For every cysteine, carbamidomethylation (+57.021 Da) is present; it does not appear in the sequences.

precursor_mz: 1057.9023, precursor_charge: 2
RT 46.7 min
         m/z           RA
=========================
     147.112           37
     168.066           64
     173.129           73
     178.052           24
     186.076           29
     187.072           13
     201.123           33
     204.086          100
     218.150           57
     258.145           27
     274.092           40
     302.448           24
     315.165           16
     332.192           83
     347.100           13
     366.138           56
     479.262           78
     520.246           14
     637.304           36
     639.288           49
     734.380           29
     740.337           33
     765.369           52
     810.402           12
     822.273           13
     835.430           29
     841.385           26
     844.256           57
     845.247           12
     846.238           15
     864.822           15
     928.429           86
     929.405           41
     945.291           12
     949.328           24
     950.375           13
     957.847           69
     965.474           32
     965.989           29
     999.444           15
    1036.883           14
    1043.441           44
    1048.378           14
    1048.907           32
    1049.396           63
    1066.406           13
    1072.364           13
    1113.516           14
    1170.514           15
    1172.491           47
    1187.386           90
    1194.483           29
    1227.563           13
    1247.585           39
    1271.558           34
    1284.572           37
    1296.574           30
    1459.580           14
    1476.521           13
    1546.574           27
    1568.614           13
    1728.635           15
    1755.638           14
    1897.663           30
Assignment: SLGECCDVEDSTTCFNAK, carrying a sodium ion in place of a proton (+21.982 Da) at an undetermined site
Confidence: 0.90
Protein match: Vitamin D-binding protein (GC, P02774) | Protein positions: 371-388
Peaks accounted for: 1187.386 [b10]; 928.429 [y8]; 332.192 [y3]; 479.262 [y4]; 173.129 [a2]; 957.847 [y16²⁺]; 1049.396 [prec-NH3²⁺]; 218.150 [y2]; 844.256 [b7]; 639.288 [y5]; 1172.491 [y10]; 1043.441 [y9]; 147.112 [y1]; 1271.558 [y11]; 740.337 [y6]; 201.123 [b2]; 1048.907 [prec-H2O²⁺]; 1897.663 [b16]; 258.145 [b3]; 841.385 [y7]; 949.328 [y16-NH3²⁺]; 315.165 [y3-NH3]; 864.822 [y14²⁺]; 1728.635 [y14]; 347.100 [internal-GEC]; 1476.521 [b13]; 187.072 [internal-GE]; 1072.364 [b9]

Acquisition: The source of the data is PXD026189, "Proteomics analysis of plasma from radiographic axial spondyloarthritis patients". Organism of origin: Homo sapiens. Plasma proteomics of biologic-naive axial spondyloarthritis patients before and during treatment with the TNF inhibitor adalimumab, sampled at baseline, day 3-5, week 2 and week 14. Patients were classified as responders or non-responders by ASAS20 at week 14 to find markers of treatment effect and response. The sample: material: depleted plasma; time: baseline; treatment: none (pre-treatment); clinical group: axial spondyloarthritis, non-responder. Proteolytic enzyme: trypsin. The spectra were recorded on Q Exactive HF.